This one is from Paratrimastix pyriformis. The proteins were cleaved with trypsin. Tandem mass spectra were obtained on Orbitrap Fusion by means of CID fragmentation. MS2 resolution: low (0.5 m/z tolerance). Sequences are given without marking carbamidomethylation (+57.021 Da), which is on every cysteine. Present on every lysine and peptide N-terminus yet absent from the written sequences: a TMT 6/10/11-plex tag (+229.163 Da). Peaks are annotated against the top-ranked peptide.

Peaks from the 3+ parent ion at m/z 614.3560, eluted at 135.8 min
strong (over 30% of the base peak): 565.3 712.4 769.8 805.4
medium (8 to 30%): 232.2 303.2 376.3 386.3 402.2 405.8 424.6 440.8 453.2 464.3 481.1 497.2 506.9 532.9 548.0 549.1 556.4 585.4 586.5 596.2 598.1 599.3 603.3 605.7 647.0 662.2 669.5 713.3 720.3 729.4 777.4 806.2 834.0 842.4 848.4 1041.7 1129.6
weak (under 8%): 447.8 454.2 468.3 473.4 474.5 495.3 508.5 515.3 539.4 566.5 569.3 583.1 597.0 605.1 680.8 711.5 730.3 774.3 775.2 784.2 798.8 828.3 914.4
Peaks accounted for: y2 = 232.2, y3 = 303.2, y4 = 402.2, y5 = 549.1, y6 = 662.2, y7 = 777.4, y8 = 848.4, y8++ = 424.6, y9++ = 481.1, y11 = 1129.6, y11++ = 565.3, b4 = 599.3, b5 = 712.4, b8++ = 497.2, b9++ = 532.9, b11++ = 647.0, b12++ = 720.3, b13++ = 769.8, b14++ = 805.4, b15++ = 834.0, y13-H2O++ = 669.5, b3-H2O = 468.3, b12-H2O++ = 711.5, b5 isotope = 713.3
Proposed sequence: QAGIIPALADLM(ox)VAGR
How sure: 99%
Other contenders: none close
Modified residues: oxidation on M12
Chemical formula: C78[13C]4H142N21[15N]O23S
Calculated monoisotopic mass: 1840.0443 Da
Precursor error: +1.0 ppm
Intensity explained: 61%
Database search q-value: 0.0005
Source protein: Uncharacterized protein (PAPYR_10154, A0ABQ8U6N1)
Residues: 297-312
Species: Paratrimastix pyriformis
Measured neutral mass: 1840.046 Da